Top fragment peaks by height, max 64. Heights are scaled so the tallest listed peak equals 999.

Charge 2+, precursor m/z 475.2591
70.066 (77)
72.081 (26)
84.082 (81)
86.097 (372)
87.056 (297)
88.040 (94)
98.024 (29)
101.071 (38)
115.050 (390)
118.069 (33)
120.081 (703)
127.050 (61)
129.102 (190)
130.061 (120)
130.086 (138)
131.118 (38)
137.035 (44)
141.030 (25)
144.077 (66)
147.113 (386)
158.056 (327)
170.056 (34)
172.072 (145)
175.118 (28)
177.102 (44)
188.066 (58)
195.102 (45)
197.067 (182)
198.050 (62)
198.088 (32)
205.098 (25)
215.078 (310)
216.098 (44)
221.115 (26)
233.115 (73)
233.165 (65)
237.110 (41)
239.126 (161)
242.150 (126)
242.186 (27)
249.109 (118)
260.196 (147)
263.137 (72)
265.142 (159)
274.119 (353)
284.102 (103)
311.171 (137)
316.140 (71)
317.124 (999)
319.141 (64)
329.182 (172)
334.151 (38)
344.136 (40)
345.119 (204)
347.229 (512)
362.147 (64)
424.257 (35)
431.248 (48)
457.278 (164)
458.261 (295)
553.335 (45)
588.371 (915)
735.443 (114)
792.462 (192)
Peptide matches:
1. (+43.01)-NGFIQSLK 0.70
2. anything else 0.30
Observed mass: 948.504 Da
What each peak is: immonium K-NH3 (84.082), immonium L/I (86.097), immonium N (87.056), immonium Q (101.071), immonium F (120.081), y1-H2O (129.102), a1 (130.061), y1-NH3 (130.086), y1 (147.113), b1 (158.056), int GF-CO (177.102), b2-H2O (197.067), b2-NH3 (198.050), int QS-H2O (198.088), int GF (205.098), b2 (215.078), int QS (216.098), int IQ (242.150), y2-H2O (242.186), y2 (260.196), int IQS-H2O (311.171), int IQS (329.182), a3 (334.151), b3-H2O (344.136), b3-NH3 (345.119), y3 (347.229), b3 (362.147), y4-H2O (457.278), y4-NH3 (458.261), y5 (588.371), y6 (735.443), y7 (792.462)

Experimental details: The sample analysed here came from Saccharomyces cerevisiae. Enzyme used for proteolysis: trypsin. The mass spectrometer used for acquisition was Q Exactive HF. Fragment peaks have been charge-reduced to 1+ wherever their charge could be determined.